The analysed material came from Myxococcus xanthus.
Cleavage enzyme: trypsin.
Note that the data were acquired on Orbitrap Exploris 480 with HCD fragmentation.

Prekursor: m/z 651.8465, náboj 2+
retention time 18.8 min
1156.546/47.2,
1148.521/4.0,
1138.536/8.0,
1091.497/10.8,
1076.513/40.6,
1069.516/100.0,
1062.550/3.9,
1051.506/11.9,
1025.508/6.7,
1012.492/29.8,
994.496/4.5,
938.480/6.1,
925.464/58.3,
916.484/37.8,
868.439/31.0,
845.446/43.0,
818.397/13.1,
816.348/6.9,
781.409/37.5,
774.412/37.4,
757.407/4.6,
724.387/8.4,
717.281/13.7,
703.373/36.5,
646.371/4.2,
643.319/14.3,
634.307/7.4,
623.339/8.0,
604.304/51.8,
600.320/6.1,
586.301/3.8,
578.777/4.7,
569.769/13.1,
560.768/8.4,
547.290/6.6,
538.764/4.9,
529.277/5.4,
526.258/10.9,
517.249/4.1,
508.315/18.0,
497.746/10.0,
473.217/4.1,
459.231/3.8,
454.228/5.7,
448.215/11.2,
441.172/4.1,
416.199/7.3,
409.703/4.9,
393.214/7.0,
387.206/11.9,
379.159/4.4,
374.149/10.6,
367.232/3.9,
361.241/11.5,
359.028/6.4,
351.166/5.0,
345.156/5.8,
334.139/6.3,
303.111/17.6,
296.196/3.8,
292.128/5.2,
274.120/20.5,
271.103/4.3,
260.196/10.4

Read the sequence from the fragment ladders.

The uncharged mass of the precursor at m/z 651.8465 (2+) is 1301.678 Da.

The y ions, taken from the C-terminus, build up from water plus a proton (19.018):
y(n) 448.215: +429.197 = a stretch that the mass alone does not identify
y(n) 547.290: +99.075 = V
y(n) 604.304: +57.014 = G
y(n) 703.373: +99.069 = V
y(n) 774.412: +71.039 = A
y(n) 845.446: +71.034 = A
y(n) 916.484: +71.038 = A
y(n) 1076.513: +160.029 = C(+57.02)
Whole peptide (MH+) minus the last y ion: 226.17 = tentatively L/I + L/I

b series from the N-terminal end, starting value H+ (1.007):
b(n) 387.206: +386.199 = a stretch that the mass alone does not identify
b(n) 529.277: +142.071 = tentatively A + A
b(n) 600.320: +71.043 = A

Result: <gap 226.17>C[Carbamidomethyl]AAAVGV<gap 429.197>, incomplete where a mass is shown.

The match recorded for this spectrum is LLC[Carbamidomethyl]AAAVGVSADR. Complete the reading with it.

226.17 = LL (calculated 226.168)
429.197 = SADR (calculated 429.197)
The peptide's calculated mass is 1301.676 Da.

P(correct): 0.99
Marked peaks:
303.111,C[Carbamidomethyl]AA internal
345.156,LC[Carbamidomethyl]A internal
374.149,C[Carbamidomethyl]AAA internal
387.206,b3
416.199,LC[Carbamidomethyl]AA internal
448.215,y4
529.277,b5
538.764,y11^2
547.290,y5
586.301,y6-H2O
600.320,b6
604.304,y6
703.373,y7
774.412,y8
845.446,y9
916.484,y10
1076.513,y11